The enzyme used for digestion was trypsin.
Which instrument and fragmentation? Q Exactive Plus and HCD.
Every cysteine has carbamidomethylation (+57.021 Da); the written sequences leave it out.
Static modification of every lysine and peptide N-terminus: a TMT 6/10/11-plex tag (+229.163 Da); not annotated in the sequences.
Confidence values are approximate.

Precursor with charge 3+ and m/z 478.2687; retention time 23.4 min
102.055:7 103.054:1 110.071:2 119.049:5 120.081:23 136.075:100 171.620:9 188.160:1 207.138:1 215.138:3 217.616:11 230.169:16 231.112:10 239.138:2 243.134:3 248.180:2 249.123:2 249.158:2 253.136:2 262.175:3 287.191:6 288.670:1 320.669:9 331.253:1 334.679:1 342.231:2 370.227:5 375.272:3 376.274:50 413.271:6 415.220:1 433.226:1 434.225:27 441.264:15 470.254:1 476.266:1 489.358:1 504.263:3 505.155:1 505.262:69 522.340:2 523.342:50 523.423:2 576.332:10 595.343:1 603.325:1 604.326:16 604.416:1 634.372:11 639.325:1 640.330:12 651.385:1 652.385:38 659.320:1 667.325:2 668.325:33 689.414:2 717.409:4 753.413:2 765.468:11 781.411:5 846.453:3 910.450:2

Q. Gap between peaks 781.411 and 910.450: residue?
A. The gap amounts to 129.039; the matching residue is glutamate (E) at residue mass 129.043.

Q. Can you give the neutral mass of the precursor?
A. It comes to 1431.784 Da, via (m/z − 1.00728) × 3.

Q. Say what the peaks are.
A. 376.274 y1 +K; 523.342 y2 +F; 262.175 y2++; 652.385 y3 +E; 765.468 y4 +I; 287.191 b1 +G; 434.225 b2 +M(+15.99); 505.262 b3 +A; 668.325 b4 +Y; 781.411 b5 +I; 910.450 b6 +E; 634.372 y3-H2O; 370.227 b2-CH4SO; 441.264 b3-CH4SO; 604.326 b4-CH4SO; 717.409 b5-CH4SO; 846.453 b6-CH4SO; 640.330 a4; 753.413 a5; 215.138 internal IE-CO; 243.134 internal IE; 102.055 E immonium; 120.081 F immonium; 136.075 Y immonium; 230.169 whole tag

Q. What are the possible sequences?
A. GM(+15.99)AYIEFK 99%

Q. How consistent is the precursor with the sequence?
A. Error +0.3 ppm vs. calculated m/z 478.2685.